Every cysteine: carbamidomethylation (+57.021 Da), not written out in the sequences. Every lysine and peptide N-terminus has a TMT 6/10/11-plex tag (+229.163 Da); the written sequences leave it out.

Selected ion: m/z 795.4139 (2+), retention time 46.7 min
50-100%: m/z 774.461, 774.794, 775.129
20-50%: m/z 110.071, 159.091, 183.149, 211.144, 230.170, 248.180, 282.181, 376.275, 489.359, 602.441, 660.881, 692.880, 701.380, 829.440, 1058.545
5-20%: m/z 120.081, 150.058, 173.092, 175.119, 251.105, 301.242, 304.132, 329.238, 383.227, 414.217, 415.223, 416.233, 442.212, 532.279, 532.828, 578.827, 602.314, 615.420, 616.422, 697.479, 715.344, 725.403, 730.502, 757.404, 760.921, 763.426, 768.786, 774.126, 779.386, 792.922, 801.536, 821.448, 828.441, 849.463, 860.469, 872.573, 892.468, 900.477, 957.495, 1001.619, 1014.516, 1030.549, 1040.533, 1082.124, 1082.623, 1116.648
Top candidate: GEWVQAGTPIATM (prob. 0.99)
Modified residues: only the fixed ones
Molecular formula: C68[13C]4H113N16[15N]O21S
Calculated monoisotopic mass: 1588.8122 Da
Error: +0.6 ppm
Share of listed intensity explained: 21%
Cleavages seen: 9 of 12
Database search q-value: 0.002
Organism: Oceanidesulfovibrio marinus
Specificity: one end was not made by the enzyme
Order not fixed by the main ion series: G1-E2, P9-A11
Peaks accounted for:
- y1+, 150.06
- imm(W), 159.09
- cleaved tag, 230.17
- y2+, 251.11
- y3-H2O+, 304.13
- b2+, 416.23
- y5+, 532.28
- b3+, 602.31
- b4+, 701.38
- b5+, 829.44
- b6+, 900.48
- b7+, 957.50
- a8+, 1030.55
- b8-H2O+, 1040.53
- b8+, 1058.55

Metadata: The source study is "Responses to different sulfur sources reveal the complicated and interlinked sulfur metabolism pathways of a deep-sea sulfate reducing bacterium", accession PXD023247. The sample analysed here came from Oceanidesulfovibrio marinus. Recorded for this sample: run type: fraction series; strain: CS1; material: cells. enzyme=trypsin. Spectra were acquired by HCD fragmentation; the instrument was Q Exactive Plus.